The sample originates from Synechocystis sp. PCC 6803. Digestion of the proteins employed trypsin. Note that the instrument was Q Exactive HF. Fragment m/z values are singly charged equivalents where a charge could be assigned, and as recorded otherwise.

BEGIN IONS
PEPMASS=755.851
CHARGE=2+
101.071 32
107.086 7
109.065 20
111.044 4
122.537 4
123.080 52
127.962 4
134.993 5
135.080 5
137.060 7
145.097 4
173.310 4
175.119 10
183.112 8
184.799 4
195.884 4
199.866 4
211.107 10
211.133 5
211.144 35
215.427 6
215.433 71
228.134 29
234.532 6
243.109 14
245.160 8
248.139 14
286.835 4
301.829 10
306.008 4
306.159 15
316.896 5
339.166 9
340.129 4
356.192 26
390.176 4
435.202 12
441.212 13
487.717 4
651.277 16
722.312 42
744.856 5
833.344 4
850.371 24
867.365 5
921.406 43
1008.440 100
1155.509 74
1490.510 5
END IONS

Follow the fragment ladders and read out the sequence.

The precursor has m/z 755.851 and charge 2+, which gives a neutral mass of 1509.687 Da.

y series read C-terminus first; origin at water plus a proton (19.018):
y1 175.119: +156.101 = R
y2 306.159: +131.040 = M
y3 435.202: +129.043 = E
y5 651.277: +216.075 = a gap (could be C + L/I, or D + T, or E + S, in either order)
y6 722.312: +71.035 = A
y7 850.371: +128.059 = Q
y8 921.406: +71.035 = A
y9 1008.440: +87.034 = S
y10 1155.509: +147.069 = F
From the last y ion to the intact peptide (MH+): 355.19 = an unresolved gap

b ions read from the N-terminal end; the starting point is a proton (1.007):
b2 228.134: +227.127 = a gap (could be A + R, or L/I + N, or Q + V, in either order)
b3 356.192: +128.058 = Q

Partial sequence: [227.127]QFSAQA[216.075]EMR.

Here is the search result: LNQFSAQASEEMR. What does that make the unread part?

LN accounts for the 227.127 gap (calc. 227.127).
SE accounts for the 216.075 gap (calc. 216.075).
Whole peptide: calculated 1509.688 Da, measured 1509.687.

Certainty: 0.99
Fragment matches: Imm-Q at 101.071, y1 at 175.119, b2-NH3 at 211.107, b2 at 228.134, NQ internal at 243.109, y2 at 306.159, b3-NH3 at 339.166, b3 at 356.192, NQF internal at 390.176, y3 at 435.202, y5 at 651.277, y6 at 722.312, y7-NH3 at 833.344, y7 at 850.371, y8 at 921.406, y9 at 1008.440, y10 at 1155.509